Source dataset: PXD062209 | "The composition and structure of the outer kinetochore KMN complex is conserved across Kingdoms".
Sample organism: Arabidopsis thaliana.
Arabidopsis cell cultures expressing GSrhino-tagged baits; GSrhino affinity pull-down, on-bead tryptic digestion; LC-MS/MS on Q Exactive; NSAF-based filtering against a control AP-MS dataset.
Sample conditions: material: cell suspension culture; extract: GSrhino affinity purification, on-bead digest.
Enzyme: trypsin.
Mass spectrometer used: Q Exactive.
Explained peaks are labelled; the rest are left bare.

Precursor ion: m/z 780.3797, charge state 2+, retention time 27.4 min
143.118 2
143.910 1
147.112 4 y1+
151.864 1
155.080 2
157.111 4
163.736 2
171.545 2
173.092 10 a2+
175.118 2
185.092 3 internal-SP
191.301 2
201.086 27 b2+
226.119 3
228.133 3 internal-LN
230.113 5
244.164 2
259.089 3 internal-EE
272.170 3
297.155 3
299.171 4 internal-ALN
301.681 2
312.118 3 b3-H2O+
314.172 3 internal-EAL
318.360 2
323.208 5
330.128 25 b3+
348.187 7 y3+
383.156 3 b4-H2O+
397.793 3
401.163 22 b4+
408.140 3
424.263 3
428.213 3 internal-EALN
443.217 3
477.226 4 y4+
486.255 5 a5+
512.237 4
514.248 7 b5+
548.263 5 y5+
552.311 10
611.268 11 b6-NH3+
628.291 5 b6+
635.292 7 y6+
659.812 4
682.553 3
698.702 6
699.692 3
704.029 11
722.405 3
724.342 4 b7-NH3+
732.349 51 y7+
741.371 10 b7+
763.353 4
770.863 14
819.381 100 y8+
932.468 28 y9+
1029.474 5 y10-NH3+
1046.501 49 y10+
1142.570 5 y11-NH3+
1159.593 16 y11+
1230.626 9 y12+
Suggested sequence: AEEALNISPSAENSK (prob. 99%)
PTMs: none
Elemental formula: C64H106N18O27
Calculated mass: 1558.7475 Da
Explained intensity: 79%
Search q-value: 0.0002
Measured neutral mass: 1558.745 Da